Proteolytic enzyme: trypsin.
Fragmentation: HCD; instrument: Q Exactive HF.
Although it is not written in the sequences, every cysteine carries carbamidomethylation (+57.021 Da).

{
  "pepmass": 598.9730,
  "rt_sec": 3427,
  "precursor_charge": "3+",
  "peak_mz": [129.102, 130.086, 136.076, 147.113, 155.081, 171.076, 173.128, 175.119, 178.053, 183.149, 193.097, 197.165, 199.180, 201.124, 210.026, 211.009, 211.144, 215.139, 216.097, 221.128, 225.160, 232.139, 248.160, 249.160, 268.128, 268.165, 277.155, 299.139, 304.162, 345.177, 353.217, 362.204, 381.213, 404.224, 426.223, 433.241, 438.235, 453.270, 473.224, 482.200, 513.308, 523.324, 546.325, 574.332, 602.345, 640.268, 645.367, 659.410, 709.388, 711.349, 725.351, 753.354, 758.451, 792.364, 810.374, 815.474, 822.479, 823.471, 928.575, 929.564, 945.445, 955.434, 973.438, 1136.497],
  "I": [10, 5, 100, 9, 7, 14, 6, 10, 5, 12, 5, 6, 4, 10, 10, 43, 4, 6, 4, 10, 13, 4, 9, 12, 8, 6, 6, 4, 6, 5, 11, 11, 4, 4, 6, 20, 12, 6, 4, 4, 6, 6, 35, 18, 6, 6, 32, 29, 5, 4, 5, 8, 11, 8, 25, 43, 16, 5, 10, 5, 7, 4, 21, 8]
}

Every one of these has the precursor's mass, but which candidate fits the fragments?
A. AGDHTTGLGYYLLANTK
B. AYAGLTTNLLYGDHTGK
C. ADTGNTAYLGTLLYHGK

Choice A, AGDHTTGLGYYLLANTK. Matched b and y ions by option: 13 for A, 1 for B and 1 for C.

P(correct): 99%
Labelled peaks:
* 136.076 = imm Y
* 546.325 = y5+
* 659.410 = y6+
* 810.374 = b9+
* 973.438 = b10+
* 433.241 = y4+
* 822.479 = y7+
* 249.160 = internal YL-CO
* 362.204 = y3+
* 129.102 = y1-H2O+
* 248.160 = y2+
* 147.113 = y1+
* 792.364 = b9-H2O+
* 1136.497 = b11+
* 753.354 = b8+
* 945.445 = a10+
* 277.155 = internal YL
* 640.268 = b7+
* 130.086 = y1-NH3+
* 345.177 = y3-NH3+
* 482.200 = b5+
* 216.097 = a3+
* 955.434 = b10-H2O+